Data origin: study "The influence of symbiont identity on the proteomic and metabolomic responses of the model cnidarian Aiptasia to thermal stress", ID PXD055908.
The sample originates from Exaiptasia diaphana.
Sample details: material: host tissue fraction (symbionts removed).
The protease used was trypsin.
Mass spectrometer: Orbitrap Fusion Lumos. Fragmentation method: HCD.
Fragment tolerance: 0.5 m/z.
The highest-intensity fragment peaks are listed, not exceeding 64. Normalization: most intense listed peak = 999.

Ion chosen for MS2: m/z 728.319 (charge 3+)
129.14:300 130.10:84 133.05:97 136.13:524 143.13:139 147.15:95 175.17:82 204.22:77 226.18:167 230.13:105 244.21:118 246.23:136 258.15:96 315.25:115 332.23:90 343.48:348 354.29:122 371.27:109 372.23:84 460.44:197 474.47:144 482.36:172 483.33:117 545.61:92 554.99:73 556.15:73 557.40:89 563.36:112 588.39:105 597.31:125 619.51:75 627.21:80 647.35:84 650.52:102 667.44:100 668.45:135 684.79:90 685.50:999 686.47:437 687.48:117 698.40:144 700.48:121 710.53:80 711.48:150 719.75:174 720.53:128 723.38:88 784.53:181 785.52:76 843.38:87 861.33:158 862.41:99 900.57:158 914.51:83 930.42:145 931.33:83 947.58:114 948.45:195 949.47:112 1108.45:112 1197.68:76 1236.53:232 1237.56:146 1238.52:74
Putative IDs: {"DNDDHTYSC[Carbamidomethyl]QYVPQKQGK": 0.99}
PTMs: carbamidomethylation on C9
Elemental formula: C91H135N27O34S
Calculated mass: 2181.9385 Da
Share of listed intensity explained: 61%
Cleavages seen: 14 of 17
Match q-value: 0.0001
Annotated peaks: 685.50 = y6 | 136.13 = Imm-Y | 686.47 = y6 iso1 | 343.48 = y6²⁺ | 129.14 = y1-H2O | 1236.53 = b10 | 460.44 = y4 | 948.45 = b8 | 784.53 = y7 | 861.33 = b7 | 1237.56 = b10 iso1 | 930.42 = b8-H2O | 474.47 = y8²⁺ | 698.40 = b6 | 668.45 = y6-NH3 | 597.31 = b5 | 700.48 = b11²⁺ | 315.25 = y3-NH3 | 947.58 = y8 | 949.47 = b8 iso1 | 1108.45 = b9 | 230.13 = b2 | 588.39 = y5 | 147.15 = y1 | 332.23 = y3 | 843.38 = b7-H2O | 931.33 = b8-H2O iso1 | 204.22 = y2 | 785.52 = y7 iso1 | 554.99 = b9²⁺